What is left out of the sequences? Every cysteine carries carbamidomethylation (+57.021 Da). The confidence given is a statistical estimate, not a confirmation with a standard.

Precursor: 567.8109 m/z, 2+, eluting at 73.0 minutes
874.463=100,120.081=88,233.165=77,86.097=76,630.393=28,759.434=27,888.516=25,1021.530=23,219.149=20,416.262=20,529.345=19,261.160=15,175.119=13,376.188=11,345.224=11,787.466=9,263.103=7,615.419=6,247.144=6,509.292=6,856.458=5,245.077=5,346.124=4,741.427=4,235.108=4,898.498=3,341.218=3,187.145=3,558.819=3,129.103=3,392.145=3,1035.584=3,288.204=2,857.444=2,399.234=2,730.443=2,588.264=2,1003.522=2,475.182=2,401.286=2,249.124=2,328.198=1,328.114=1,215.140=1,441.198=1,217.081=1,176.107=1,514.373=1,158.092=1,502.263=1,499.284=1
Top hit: none found

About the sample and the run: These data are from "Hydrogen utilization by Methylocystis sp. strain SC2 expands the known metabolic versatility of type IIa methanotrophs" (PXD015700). Species of origin: Methylocystis hydrogenophila. Digestion was done with trypsin. For these measurements the instrument was Q Exactive.